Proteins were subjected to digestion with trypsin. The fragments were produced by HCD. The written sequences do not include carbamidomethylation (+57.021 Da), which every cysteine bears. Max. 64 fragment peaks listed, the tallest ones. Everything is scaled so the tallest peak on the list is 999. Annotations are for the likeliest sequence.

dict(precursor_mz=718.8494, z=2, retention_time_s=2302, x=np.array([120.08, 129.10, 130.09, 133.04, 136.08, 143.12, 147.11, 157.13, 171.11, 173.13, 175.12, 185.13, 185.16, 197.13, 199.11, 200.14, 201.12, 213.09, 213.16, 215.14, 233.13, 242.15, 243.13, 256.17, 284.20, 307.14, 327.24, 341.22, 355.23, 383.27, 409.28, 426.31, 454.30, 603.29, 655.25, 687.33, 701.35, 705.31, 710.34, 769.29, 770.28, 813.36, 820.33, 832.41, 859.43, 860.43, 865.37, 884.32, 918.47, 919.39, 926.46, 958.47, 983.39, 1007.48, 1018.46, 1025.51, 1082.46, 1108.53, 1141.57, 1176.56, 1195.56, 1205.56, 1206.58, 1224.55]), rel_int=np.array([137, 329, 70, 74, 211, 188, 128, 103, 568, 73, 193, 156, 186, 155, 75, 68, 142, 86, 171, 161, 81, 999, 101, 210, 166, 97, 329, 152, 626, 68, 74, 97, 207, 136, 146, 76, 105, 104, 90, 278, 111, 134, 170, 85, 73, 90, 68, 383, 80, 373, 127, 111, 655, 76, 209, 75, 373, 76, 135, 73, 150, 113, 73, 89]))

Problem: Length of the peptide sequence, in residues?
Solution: Number of residues: 14.

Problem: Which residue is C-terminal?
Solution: Residue: lysine (K).

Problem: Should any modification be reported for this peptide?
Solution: Yes. On the peptide: oxidation on M12.

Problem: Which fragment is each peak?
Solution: y1-H2O = 129.10 | y1-NH3 = 130.09 | immonium C(cam) = 133.04 | a2 = 143.12 | y1 = 147.11 | int AL-CO = 157.13 | b2 = 171.11 | int AL = 185.13 | int LV-CO = 185.16 | int LV = 213.16 | b3 = 242.15 | int AAL = 256.17 | int ALV = 284.20 | y2 = 307.14 | a4 = 327.24 | b4 = 355.23 | int ALVV = 383.27 | a5 = 426.31 | b5 = 454.30 | y6 = 655.25 | y7 = 769.29 | y8-CH4SO = 820.33 | y8 = 884.32 | y9-CH4SO = 919.39 | y9 = 983.39 | y10-CH4SO = 1018.46 | y10 = 1082.46

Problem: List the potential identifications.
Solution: VAALVVDNGSGM[Oxidation]CK
P(correct): 0.99